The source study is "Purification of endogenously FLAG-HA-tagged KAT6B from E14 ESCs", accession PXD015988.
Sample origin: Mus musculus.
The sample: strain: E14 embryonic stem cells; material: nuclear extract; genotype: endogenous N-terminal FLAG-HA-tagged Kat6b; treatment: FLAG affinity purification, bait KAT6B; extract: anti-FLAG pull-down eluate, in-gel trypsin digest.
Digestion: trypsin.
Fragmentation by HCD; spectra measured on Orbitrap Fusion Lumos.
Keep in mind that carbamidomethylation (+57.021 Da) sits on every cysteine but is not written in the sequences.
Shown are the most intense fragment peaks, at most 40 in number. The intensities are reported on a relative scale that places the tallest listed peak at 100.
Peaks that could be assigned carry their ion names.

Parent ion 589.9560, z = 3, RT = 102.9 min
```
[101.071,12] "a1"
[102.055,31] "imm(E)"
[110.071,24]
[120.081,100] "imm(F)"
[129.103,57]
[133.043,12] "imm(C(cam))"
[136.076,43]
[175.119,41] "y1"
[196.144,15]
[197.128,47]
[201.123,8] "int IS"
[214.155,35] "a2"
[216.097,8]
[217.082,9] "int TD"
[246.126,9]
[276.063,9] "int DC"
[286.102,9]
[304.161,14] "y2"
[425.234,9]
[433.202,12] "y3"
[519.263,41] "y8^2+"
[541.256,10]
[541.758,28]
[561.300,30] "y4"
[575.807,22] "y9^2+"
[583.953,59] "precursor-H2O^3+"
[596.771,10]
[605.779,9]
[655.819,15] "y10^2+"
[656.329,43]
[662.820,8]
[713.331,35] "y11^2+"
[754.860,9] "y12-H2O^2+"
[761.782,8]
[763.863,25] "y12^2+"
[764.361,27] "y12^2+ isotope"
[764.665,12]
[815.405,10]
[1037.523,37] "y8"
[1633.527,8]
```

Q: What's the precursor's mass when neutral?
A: With 1.00728 as the proton mass, (m/z − 1.00728) × 3 = 1766.846 Da.

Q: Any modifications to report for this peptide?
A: None.

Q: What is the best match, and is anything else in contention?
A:
#1 QLTDCISEFLKEER (0.99)

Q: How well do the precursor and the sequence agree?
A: The expected m/z is 589.9576, making the error -2.7 ppm.

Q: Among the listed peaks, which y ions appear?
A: y1, y2, y3, y4, y8, y9, y10, y11 and y12.

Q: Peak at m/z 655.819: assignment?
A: The ion observed at m/z 655.819 is y10^2+. It represents the last 10 residues (CISEFLKEER), charge 2+.

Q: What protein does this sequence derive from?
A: Ubiquitin carboxyl-terminal hydrolase 48 (Usp48, Q3V0C5), residues 248 to 261.